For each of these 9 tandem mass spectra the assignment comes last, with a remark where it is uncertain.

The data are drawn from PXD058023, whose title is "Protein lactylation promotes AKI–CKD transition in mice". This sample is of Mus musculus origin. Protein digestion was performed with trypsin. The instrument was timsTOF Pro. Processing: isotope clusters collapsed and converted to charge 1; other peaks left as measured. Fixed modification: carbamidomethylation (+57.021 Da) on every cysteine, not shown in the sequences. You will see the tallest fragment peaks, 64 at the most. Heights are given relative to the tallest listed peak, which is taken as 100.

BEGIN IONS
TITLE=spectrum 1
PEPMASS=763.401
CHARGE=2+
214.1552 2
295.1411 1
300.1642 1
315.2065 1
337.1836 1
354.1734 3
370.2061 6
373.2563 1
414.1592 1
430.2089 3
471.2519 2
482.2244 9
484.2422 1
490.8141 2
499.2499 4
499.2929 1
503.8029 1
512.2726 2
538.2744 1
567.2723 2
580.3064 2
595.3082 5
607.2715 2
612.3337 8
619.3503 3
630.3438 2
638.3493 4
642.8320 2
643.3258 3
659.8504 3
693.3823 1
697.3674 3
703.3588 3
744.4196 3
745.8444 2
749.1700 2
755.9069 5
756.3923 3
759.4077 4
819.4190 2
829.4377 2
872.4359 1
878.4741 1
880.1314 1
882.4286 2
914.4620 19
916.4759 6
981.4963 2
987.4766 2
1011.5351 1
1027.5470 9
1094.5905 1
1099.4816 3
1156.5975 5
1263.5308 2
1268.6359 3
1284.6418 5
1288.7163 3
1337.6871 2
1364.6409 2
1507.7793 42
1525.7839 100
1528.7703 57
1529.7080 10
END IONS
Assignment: QLQEIFENYKK(+86.04) [low]; or QLQEIFENYK(+86.04)K [very low]
The peaks do not settle the modification site.
From protein: Nucleoprotein TPR (Tpr, F6ZDS4)
Residues: 748-758
Identified fragments, taking the likeliest candidate: prec = 1525.7839 | y6 = 914.4620 | y7 = 1027.5470 | b4-NH3 = 482.2244 | b5 = 612.3337 | b3 = 370.2061 | y9 = 1284.6418 | b5-NH3 = 595.3082 | y8 = 1156.5975 | y4 = 638.3493 | b6 = 759.4077 | b4 = 499.2499 | a4 = 471.2519 | y9²⁺ = 642.8320 | a2 = 214.1552

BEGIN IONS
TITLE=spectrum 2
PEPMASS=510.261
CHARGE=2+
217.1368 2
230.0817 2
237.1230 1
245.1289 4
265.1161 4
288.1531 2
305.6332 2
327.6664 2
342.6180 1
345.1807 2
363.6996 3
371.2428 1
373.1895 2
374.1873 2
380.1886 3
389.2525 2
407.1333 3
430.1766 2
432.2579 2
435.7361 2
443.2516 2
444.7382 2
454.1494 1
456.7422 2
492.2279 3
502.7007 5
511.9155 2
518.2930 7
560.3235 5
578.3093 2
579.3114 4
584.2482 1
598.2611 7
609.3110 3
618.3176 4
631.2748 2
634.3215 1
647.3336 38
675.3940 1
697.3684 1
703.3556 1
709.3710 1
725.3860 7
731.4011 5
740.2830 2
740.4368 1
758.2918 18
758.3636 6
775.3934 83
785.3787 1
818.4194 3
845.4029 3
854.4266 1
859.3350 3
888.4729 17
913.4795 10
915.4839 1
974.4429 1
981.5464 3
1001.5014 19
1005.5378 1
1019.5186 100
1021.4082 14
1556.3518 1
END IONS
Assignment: MLQEEK(+86.04)R [fairly high]
Bonds covered: 6 of 6
From protein: Mitochondrial potassium channel (Ccdc51, Q3URS9)
Residues: 154-160
Identified fragments: prec = 1019.5186 | y5 = 775.3934 | y4 = 647.3336 | y6 = 888.4729 | y3 = 518.2930 | y5-NH3 = 758.3636 | b2 = 245.1289 | b6 = 845.4029 | a2 = 217.1368 | b3 = 373.1895 | b5 = 631.2748 | y2 = 389.2525 | y6²⁺ = 444.7382 | y6-H2O²⁺ = 435.7361

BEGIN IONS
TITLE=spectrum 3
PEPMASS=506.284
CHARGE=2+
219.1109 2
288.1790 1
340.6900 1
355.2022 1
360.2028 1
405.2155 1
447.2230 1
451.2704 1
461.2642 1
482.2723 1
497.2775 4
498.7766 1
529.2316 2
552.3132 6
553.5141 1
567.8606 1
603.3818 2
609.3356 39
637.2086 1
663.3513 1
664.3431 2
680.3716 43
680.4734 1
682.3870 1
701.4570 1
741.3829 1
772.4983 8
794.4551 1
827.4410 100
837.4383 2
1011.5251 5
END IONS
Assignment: AIFAGYK(+86.04)R [fairly high]
Bonds covered: 4 of 7
From protein: Large ribosomal subunit protein eL33 (Rpl35a, O55142)
Residues: 9-16
Identified fragments: y6 = 827.4410 | y5 = 680.3716 | y4 = 609.3356 | y3 = 552.3132 | prec-H2O²⁺ = 497.2775 | int FA = 219.1109 | y5²⁺ = 340.6900 | y5-NH3 = 663.3513

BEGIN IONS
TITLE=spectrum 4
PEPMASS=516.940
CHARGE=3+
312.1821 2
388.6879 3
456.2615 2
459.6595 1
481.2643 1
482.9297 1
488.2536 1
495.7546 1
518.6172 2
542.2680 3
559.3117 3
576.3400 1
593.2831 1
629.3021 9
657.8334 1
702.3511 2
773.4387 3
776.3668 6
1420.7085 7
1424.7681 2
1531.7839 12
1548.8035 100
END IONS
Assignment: KSETLK(+86.04)FSTEHR [fairly high]
Bonds covered: 6 of 11
From protein: DnaJ heat shock protein family (Hsp40) member C13 (Dnajc13, D4AFX7)
Residues: 79-90
Identified fragments: prec = 1548.8035 | y5 = 629.3021 | y11 = 1420.7085 | y6 = 776.3668 | y4 = 542.2680 | b5 = 559.3117 | b6 = 773.4387 | y6²⁺ = 388.6879 | y11-NH3²⁺ = 702.3511 | y2 = 312.1821 | y7²⁺ = 495.7546 | int TLK(+86.04)F = 576.3400

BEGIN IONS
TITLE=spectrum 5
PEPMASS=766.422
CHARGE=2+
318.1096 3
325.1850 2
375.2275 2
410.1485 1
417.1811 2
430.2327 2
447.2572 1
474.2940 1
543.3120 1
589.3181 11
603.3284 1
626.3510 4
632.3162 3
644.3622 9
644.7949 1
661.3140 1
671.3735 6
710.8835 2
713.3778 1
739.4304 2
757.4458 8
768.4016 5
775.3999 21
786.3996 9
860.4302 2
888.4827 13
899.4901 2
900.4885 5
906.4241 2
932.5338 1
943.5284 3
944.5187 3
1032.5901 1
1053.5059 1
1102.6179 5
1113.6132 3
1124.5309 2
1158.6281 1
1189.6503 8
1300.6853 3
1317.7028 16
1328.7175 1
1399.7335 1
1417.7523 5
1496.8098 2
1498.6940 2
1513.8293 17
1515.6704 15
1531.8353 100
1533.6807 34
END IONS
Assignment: LTQSK(+86.04)IWDVVEK [fairly high]
Bonds covered: 8 of 11
From protein: Complement C3 (C3, P01027)
Residues: 610-621
Identified fragments: prec = 1531.8353 | y6 = 775.3999 | y10 = 1317.7028 | y7 = 888.4827 | y5 = 589.3181 | b5 = 644.3622 | y9 = 1189.6503 | b6 = 757.4458 | y8 = 1102.6179 | b5-H2O = 626.3510 | y10-NH3 = 1300.6853 | b7 = 943.5284 | y3 = 375.2275 | b6-H2O = 739.4304 | b4 = 430.2327 | b3-H2O = 325.1850 | y4 = 474.2940 | int QSK(+86.04)I = 543.3120

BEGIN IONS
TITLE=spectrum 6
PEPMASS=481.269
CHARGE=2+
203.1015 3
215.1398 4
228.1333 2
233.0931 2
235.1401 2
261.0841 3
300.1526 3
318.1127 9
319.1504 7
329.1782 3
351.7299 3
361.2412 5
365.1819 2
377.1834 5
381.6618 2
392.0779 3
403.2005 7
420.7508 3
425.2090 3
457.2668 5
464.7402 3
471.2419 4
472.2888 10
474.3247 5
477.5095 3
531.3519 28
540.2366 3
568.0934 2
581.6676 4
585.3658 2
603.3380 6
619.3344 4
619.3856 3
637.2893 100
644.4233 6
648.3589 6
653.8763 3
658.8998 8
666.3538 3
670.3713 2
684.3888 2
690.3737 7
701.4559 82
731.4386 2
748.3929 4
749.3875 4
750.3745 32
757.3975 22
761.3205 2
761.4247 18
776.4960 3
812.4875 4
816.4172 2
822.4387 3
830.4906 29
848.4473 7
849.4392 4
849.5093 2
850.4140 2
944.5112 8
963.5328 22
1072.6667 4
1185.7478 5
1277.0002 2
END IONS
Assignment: MEGIGLK(+86.04)K [medium]; or MEGIGLKK(+86.04) [very low]
The peaks do not settle the modification site.
From protein: PRA1 family protein 3 (Arl6ip5, Q8R5J9)
Residues: 152-159
Identified fragments, taking the likeliest candidate: y6 = 701.4559 | y7 = 830.4906 | y4 = 531.3519 | b3 = 318.1127 | y5 = 644.4233 | y3 = 474.3247 | y2 = 361.2412 | y7-H2O = 812.4875 | int EGI = 300.1526 | b2 = 261.0841 | int GIG = 228.1333 | a2 = 233.0931

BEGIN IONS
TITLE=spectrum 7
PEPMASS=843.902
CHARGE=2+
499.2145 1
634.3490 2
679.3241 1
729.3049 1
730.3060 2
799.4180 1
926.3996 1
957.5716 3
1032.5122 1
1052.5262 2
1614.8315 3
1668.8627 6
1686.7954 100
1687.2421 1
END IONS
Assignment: K(+86.04)DWSDHALWWEK [low]
Identified fragments: prec = 1686.7954 | y10²⁺ = 679.3241 | b3-NH3 = 499.2145 | b7 = 926.3996

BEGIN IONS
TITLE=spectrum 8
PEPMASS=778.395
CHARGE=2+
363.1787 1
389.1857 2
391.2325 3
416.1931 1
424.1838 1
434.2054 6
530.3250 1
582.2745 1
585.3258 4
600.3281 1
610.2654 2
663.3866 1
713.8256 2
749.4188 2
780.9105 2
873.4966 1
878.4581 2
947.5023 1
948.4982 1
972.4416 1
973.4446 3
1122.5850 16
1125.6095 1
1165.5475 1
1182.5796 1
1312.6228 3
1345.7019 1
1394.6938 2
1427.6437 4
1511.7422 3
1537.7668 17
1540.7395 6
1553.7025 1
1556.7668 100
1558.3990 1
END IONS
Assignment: QSAFPFESGK(+86.04)PFK [very low]
Identified fragments: y9 = 1122.5850 | b4 = 434.2054 | y3 = 391.2325 | y7 = 878.4581 | y6 = 749.4188 | b10 = 1165.5475 | b4-H2O = 416.1931

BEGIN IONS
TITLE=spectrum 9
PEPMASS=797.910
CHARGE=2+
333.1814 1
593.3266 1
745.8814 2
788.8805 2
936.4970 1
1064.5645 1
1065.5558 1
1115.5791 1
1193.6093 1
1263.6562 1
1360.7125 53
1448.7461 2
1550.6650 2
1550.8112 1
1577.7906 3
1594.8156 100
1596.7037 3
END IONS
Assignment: FSPAQQEK(+86.04)LFGEK [fairly high]
Bonds covered: 7 of 12
From protein: GTPase-activating protein and VPS9 domain-containing protein 1 (Gapvd1, Q6PAR5)
Residues: 226-238
Identified fragments: prec = 1594.8156 | y11 = 1360.7125 | y3 = 333.1814 | y10 = 1263.6562 | b9 = 1115.5791 | y8 = 1064.5645 | y7 = 936.4970 | y5 = 593.3266